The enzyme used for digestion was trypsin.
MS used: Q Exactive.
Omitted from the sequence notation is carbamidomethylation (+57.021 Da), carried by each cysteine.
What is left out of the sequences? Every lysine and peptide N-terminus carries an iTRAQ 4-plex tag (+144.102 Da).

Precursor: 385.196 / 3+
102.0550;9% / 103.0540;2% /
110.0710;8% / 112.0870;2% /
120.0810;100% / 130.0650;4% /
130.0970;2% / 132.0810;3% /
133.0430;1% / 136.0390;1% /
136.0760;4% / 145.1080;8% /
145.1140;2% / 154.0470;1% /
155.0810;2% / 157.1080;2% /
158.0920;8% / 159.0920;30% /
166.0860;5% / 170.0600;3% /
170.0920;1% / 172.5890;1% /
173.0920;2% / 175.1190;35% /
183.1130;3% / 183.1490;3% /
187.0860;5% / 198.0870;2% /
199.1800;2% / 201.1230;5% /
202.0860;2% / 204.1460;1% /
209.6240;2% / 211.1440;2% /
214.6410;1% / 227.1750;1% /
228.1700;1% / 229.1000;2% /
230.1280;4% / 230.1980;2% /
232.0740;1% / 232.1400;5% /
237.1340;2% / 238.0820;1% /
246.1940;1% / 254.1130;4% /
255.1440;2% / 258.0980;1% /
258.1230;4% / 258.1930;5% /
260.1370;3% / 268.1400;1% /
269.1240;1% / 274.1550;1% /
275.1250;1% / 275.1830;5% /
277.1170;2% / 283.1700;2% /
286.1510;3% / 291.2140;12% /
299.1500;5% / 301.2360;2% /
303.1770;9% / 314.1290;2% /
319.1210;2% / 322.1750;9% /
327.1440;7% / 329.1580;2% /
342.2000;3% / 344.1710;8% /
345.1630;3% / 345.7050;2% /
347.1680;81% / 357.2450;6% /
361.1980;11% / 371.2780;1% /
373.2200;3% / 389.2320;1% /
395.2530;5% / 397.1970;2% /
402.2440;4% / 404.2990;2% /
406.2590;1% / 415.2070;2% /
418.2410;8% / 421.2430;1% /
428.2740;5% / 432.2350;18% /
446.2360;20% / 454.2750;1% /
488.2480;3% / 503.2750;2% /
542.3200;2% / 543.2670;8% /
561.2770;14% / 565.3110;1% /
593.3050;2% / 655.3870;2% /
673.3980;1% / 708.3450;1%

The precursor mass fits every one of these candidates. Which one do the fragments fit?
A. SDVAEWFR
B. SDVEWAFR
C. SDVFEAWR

Final answer: C, SDVFEAWR.

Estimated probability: 0.99
Fragment assignments: y1 175.1190, y2 361.1980, y3 432.2350, y4 561.2770, y5 708.3450, b1 232.1400, b2 347.1680, b3 446.2360, b4 593.3050, y1-H2O 157.1080, y1-NH3 158.0920, y2-NH3 344.1710, y2-NH3++ 172.5890, y3-NH3 415.2070, y4-H2O 543.2670, b2-H2O 329.1580, a1 204.1460, a3 418.2410, a4 565.3110, internal AW-CO 230.1280, internal AW 258.1230, internal FE 277.1170, imm(E) 102.0550, imm(R-NH3) 112.0870, imm(F) 120.0810, imm(W) 159.0920, tag ion 145.1080